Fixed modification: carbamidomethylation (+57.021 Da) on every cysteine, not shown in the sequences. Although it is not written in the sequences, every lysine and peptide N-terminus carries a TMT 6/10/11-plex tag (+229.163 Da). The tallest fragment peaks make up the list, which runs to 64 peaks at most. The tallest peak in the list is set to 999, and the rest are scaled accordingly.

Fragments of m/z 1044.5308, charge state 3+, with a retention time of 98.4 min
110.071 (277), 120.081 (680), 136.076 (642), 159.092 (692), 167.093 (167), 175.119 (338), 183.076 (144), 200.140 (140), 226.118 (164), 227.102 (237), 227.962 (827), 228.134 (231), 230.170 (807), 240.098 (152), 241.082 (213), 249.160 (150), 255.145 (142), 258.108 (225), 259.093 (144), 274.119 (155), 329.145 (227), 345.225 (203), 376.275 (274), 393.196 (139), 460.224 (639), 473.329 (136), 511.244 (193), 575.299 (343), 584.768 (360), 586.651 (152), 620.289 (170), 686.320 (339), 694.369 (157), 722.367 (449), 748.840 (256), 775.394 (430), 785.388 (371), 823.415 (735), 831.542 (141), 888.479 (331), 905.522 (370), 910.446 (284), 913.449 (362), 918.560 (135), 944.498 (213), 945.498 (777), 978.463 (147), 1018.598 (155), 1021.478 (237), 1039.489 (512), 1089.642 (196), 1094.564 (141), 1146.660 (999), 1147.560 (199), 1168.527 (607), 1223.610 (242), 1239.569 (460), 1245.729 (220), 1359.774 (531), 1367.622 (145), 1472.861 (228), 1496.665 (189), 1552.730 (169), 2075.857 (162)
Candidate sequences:
1. NSGSFTSEEAQEYINVGAINSLFVLGR (prob. 99%)
Modified residues: only the fixed ones
Elemental formula: C135[13C]4H216N35[15N]O46
Monoisotopic mass: 3130.5774 Da
Precursor mass error: -2.2 ppm
Bond coverage: 18 of 26
Measured neutral mass: 3130.571 Da
Ions assigned: 1146.660 is y11; 230.170 is whole tag; 823.415 is b6; 120.081 is immonium F; 136.076 is immonium Y; 1168.527 is b9; 1359.774 is y13; 1039.489 is b8; 1239.569 is b10; 722.367 is b5; 905.522 is y8; 575.299 is b4; 175.119 is y1; 910.446 is b7; 1021.478 is b8-H2O; 228.134 is IN internal; 1472.861 is y14; 329.145 is EAQ internal; 258.108 is QE internal; 1245.729 is y12; 241.082 is EE-H2O internal; 345.225 is y3; 1089.642 is y10; 1496.665 is b12; 694.369 is a5; 1018.598 is y9; 240.098 is QE-H2O internal; 1367.622 is b11; 259.093 is EE internal; 200.140 is IN-CO internal

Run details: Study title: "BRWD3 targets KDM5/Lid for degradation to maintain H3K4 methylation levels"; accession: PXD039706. The specimen is from Drosophila melanogaster. The study asks how the Cul4-DDB1 substrate receptor BRWD3 controls H3K4 methylation in Drosophila. Anti-HA immunoprecipitates from embryos expressing BRWD3-HA and from Oregon-R control embryos (three biological replicates each) were TMT-labelled, pooled and analysed together to find BRWD3 interactors. Sample details: material: embryos; time: 18-24 h after egg laying; extract: anti-HA immunoprecipitation; mixed conditions: BRWD3-HA IP and Oregon-R control IP, 3 replicates each. The enzyme used for digestion was trypsin. These are HCD spectra acquired on Orbitrap Fusion.